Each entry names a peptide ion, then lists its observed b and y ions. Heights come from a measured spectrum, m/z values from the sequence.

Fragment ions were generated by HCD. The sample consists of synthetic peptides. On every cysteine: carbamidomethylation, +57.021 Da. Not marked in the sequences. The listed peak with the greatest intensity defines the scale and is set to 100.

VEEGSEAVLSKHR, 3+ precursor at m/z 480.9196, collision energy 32
640.389,100 y5
606.820,84 y11^2
527.305,71 y4
229.118,56 b2
542.299,51 y10^2
739.457,50 y6
671.341,43 y12^2
810.494,43 y7
312.178,28 y2
175.119,25 y1
440.273,17 y3
405.751,16 y7^2
513.788,15 y9^2
939.537,13 y8
470.272,11 y8^2
1083.591,10 y10
370.232,7 y6^2
320.698,6 y5^2
1026.569,5 y9
702.294,3 b7
264.156,2 y4^2
358.161,2 b3

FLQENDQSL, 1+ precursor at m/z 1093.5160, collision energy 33
389.218,100 b3
261.160,79 b2
518.261,42 b4
747.331,27 b6
347.193,13 y3
632.304,13 b5
132.102,11 y1
219.134,7 y2
462.219,4 y4
576.262,4 y5
833.364,3 y7
705.305,2 y6
875.389,2 b7
962.421,2 b8

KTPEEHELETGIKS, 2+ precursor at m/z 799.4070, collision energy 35
684.836,100 y12^2
234.145,82 y2
1368.664,26 y12
505.298,21 y5
626.296,18 b11^2
1013.526,18 y9
230.150,16 b2
747.425,13 y7
876.467,13 y8
1251.585,13 b11
1142.569,11 y10
1364.669,11 b12
404.250,8 y4
634.341,8 y6
1093.516,8 b9
347.229,5 y3
571.788,5 y10^2
636.309,5 y11^2
682.838,5 b12^2
722.347,5 b6
746.886,5 b13^2
851.389,5 b7
964.473,5 b8
1271.611,5 y11
482.740,3 b8^2
585.288,3 b5
597.786,3 b10^2
1194.564,3 b10

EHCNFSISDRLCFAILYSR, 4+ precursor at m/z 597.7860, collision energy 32
750.885,100 y12^2
538.298,98 y4
425.214,82 y3
651.382,66 y5
807.427,52 y13^2
869.377,43 b14^2
175.119,30 y1
760.324,29 b12^2
267.109,25 b2
833.859,23 b13^2
850.943,22 y14^2
775.283,19 b6
262.151,15 y2
541.182,13 b4
688.251,12 b5
427.139,8 b3
649.856,8 y10^2
707.369,8 y11^2

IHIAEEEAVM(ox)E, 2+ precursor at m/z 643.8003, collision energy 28
295.096,100 y2
893.436,61 b8
992.505,53 b9
822.399,21 b7
251.150,18 b2
148.060,16 y1
394.164,14 y3
447.222,14 b8^2
364.234,12 b3
496.756,9 b9^2
693.357,8 b6
564.314,7 b5
570.274,7 b10^2
411.703,4 b7^2
435.271,4 b4
465.201,3 y4
1139.540,3 b10

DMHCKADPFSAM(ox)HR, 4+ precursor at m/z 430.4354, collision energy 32
617.282,100 y5
175.119,92 y1
312.178,75 y2
431.205,70 y7^2
429.665,59 b7^2
764.351,44 y6
384.134,41 b3
459.213,36 y3
530.250,34 y4
478.192,28 b8^2
372.152,27 b6^2
309.145,19 y5^2
544.164,17 b4
743.296,17 b6
595.242,16 b10^2
551.726,14 b9^2
858.323,12 b7
156.593,11 y2^2
287.806,11 y7^3
382.679,11 y6^2
672.259,11 b5
861.404,11 y7
491.556,8 y12^3
265.629,6 y4^2

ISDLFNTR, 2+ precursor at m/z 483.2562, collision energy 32
852.421,100 y7
765.389,64 y6
650.362,39 y5
537.278,34 y4
201.123,16 b2
316.150,14 b3
390.210,10 y3
175.119,6 y1
276.167,3 y2

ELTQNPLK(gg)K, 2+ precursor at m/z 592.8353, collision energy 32
599.388,100 y4
713.430,55 y5
942.537,41 y7
389.251,30 y2
147.113,19 y1
243.134,19 b2
841.489,16 y6
471.772,10 y7^2
502.335,7 y3
796.420,5 b7
586.283,3 b5
300.197,2 y4^2
528.314,2 y8^2
1038.558,2 b8
357.219,1 y5^2

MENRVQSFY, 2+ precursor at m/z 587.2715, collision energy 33
182.081,100 y1
845.393,59 b7
758.361,51 b6
913.453,36 y7
531.234,27 b4
329.150,24 y2
992.462,24 b8
630.303,23 b5
261.090,19 b2
1042.495,18 y8
379.684,10 b6^2
423.200,8 b7^2
799.410,6 y6
315.655,5 b5^2

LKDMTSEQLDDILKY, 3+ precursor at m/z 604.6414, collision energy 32
310.176,100 y2
182.081,95 y1
242.186,63 b2
766.398,60 y6
423.260,38 y3
879.482,31 y7
933.435,28 b8
651.371,23 y5
805.376,20 b7
536.344,15 y4
589.301,14 b5
467.221,13 b8^2
676.333,12 b6
488.254,11 b4
357.213,9 b3
1007.541,8 y8
1276.573,7 b11
638.790,6 b11^2
1389.657,3 b12
338.670,2 b6^2
523.763,2 b9^2
695.332,2 b12^2
815.921,2 b14^2
1046.519,2 b9
1136.583,2 y9
1502.741,2 b13
295.154,1 b5^2

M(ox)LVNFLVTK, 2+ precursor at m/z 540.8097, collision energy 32
820.493,100 y7
721.424,72 y6
147.113,51 y1
261.127,49 b2
248.160,47 y2
360.195,42 b3
347.229,29 y3
607.381,19 y5
933.577,17 y8
460.313,12 y4
621.307,7 b5

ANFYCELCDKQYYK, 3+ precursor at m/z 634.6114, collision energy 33
703.808,100 y10^2
186.087,87 b2
785.339,55 y11^2
1004.451,36 y7
310.176,33 y2
147.113,26 y1
858.873,24 y12^2
1117.535,23 y8
473.239,20 y3
729.393,19 y5
1246.577,16 y9
333.156,15 b3
559.271,15 y8^2
844.420,15 y6
601.298,12 y4
623.792,12 y9^2
502.729,10 y7^2
1406.608,10 y10
915.895,3 y13^2
422.714,1 y6^2

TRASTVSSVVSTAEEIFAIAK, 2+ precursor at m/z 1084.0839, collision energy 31
753.376,100 b15^2
218.150,64 y2
988.542,53 b10
991.546,53 y9
1075.574,48 b11
1505.744,46 b15
688.854,36 b14^2
331.234,35 y3
549.340,34 y5
402.271,29 y4
809.918,29 b16^2
889.474,25 b9
1618.828,25 b16
147.113,21 y1
1836.934,20 b18
883.452,17 b17^2
1376.702,17 b14
616.341,15 b6
1247.659,15 b13
1950.018,15 b19
918.971,14 b18^2
1176.622,14 b12
1765.897,12 b17
662.424,9 y6
791.466,9 y7
1179.626,8 y11
494.775,7 b10^2
1551.826,7 y15
703.373,6 b7
790.405,6 b8
975.513,6 b19^2
258.156,5 b2
624.333,5 b13^2
920.509,5 y8